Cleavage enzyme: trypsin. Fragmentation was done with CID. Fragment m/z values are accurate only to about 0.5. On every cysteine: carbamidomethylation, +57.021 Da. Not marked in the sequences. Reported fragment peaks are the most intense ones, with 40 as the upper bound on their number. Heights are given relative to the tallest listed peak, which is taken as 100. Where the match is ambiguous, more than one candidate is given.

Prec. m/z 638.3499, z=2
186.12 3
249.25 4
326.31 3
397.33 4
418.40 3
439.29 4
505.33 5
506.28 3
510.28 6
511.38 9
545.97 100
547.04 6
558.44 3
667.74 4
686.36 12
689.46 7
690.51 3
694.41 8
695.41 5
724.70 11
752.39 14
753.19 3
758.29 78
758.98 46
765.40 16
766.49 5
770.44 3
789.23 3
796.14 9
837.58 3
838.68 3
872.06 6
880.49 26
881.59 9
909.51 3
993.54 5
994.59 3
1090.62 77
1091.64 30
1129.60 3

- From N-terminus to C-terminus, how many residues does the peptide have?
  It has 12 residues.

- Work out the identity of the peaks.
  186.12 [b2]; 439.29 [y3]; 510.28 [y4]; 511.38 [b5]; 545.97 [y10(2+)]; 694.41 [y6]; 695.41 [b7]; 765.40 [y7]; 766.49 [b8]; 837.58 [b9]; 880.49 [y8]; 881.59 [y8 M+1]; 993.54 [y9]; 994.59 [y9 M+1]; 1090.62 [y10]; 1091.64 [y10 M+1]; 1129.60 [b11]

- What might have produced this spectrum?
  GKPLDAIAAYEK - 99%

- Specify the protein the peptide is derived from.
  FHA domain-containing protein (AZI85_16845, A0A150WT50, Bdellovibrio bacteriovorus), residues 531 to 542 (not unique: other genes encoding it, 1).

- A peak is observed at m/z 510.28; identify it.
  Assignment for m/z 510.28: y4, i.e. the last 4 residues (AYEK), charge 1+.

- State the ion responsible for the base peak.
  At m/z 545.97: y10(2+), corresponding to the last 10 residues (PLDAIAAYEK), charge 2+.

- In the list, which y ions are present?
  y3, y4, y6, y7, y8, y9 and y10.